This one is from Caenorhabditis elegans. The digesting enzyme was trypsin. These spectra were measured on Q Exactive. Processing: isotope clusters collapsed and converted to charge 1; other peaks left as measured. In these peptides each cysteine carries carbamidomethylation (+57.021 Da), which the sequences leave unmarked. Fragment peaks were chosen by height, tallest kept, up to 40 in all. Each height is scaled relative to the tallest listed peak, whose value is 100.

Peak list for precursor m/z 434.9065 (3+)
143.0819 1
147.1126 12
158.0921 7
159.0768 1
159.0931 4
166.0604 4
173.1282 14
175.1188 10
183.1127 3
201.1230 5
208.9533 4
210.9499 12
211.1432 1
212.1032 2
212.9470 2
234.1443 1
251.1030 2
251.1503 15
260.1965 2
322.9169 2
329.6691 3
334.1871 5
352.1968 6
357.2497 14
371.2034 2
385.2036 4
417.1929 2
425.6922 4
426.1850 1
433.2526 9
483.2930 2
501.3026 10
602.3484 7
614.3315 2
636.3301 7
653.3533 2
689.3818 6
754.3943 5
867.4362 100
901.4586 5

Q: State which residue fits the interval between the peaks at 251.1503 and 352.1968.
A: A difference of 101.0465 is observed; it matches threonine (T), residue mass 101.0477.

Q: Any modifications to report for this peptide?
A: No modifications to list.

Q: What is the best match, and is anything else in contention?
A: IHTVYSTGSPLK
ID confidence: high

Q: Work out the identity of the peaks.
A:
  147.11 y1
  260.20 y2
  357.25 y3
  501.30 y5
  602.35 y6
  689.38 y7
  251.15 b2
  352.20 b3
  614.33 b5
  483.29 y5-H2O
  334.19 b3-H2O
  433.25 b4-H2O

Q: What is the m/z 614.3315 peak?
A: Ion: b5. m/z: 614.3315. Corresponds to the first 5 residues (IHTVY), charge 1+.